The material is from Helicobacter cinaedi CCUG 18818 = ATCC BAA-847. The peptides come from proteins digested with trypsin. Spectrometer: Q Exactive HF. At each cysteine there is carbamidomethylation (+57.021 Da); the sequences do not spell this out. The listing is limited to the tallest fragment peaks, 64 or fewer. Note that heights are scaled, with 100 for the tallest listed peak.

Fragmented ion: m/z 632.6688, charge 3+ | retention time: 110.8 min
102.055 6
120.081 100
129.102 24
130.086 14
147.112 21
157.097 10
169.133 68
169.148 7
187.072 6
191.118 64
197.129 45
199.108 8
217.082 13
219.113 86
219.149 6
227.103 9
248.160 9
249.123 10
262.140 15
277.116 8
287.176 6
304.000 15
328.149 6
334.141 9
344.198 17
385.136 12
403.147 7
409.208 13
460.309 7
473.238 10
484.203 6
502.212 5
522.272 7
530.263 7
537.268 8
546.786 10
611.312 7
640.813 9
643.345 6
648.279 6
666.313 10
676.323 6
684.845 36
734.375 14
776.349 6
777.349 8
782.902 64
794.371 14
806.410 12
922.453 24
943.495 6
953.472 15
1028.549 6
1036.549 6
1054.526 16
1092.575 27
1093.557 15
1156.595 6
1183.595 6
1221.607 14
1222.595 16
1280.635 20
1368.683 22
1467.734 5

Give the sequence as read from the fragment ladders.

Given a precursor m/z of 632.6688 and a charge of 3+, the neutral mass equals 1894.985 Da.

Starting from water plus a proton (19.018), the y series reads from the C-terminus:
y1 147.112: +128.094 = K
y2 262.140: +115.028 = D
y3 409.208: +147.068 = F
y4 537.268: +128.060 = Q
y5 666.313: +129.045 = E
y6 794.371: +128.058 = Q
y7 922.453: +128.082 = K
y9 1092.575: +170.122 = a gap (could be A + V, or G + L/I, in either order)
y10 1221.607: +129.032 = E
y11 1368.683: +147.076 = F
y12 1467.734: +99.051 = V
End of the y ladder to MH+: 428.26 = a gap of unknown composition

Combined: [428.26 Da]VFE[170.122 Da]KQEQFDK. These steps give only the mass of each gap.

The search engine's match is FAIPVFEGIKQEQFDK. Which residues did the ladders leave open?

428.26 Da is FAIP, whose residues add up to 428.242.
170.122 Da is GI, whose residues add up to 170.106.
The peptide's calculated mass is 1894.983 Da.

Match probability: 0.99
Interpreted peaks:
mz,ion
147.11,y1
262.14,y2
409.21,y3
537.27,y4
666.31,y5
794.37,y6
922.45,y7
1092.58,y9
546.79,y9(2+)
1221.61,y10
611.31,y10(2+)
1368.68,y11
684.85,y11(2+)
1467.73,y12
734.38,y12(2+)
782.90,y13(2+)
522.27,y13(3+)
219.11,b2
129.10,y1-H2O
130.09,y1-NH3
776.35,y6-H2O
777.35,y6-NH3
676.32,y11-NH3(2+)
191.12,a2
169.13,internal PV-CO
187.07,internal EG
197.13,internal PV
249.12,internal FE-CO
277.12,internal FE
334.14,internal FEG
344.20,internal PVF
473.24,internal PVFE
530.26,internal PVFEG
643.35,internal PVFEGI
102.06,Imm-E
120.08,Imm-F